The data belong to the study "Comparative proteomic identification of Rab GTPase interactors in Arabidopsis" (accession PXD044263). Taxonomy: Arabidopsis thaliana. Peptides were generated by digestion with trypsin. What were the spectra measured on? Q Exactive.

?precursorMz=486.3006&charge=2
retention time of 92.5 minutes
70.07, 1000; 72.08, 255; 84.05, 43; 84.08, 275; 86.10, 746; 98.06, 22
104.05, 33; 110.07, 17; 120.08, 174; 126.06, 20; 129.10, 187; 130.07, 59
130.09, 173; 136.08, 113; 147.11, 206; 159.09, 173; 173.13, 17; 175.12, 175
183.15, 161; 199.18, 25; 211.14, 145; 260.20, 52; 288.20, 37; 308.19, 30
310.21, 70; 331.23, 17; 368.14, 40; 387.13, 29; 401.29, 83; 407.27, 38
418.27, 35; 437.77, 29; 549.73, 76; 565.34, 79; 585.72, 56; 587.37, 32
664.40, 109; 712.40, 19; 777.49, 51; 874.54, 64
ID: PPLVFSALK (99%)
PTMs: none
Marked peaks:
- 70.07: imm P
- 72.08: imm V
- 84.08: imm K-NH3
- 86.10: imm L/I
- 120.08: imm F
- 129.10: y1-H2O
- 130.09: y1-NH3
- 147.11: y1
- 183.15: internal PL-CO
- 211.14: internal PL
- 260.20: y2
- 308.19: b3
- 310.21: internal PLV
- 331.23: y3
- 407.27: b4
- 418.27: y4
- 437.77: y8++
- 565.34: y5
- 664.40: y6
- 712.40: b7
- 777.49: y7
- 874.54: y8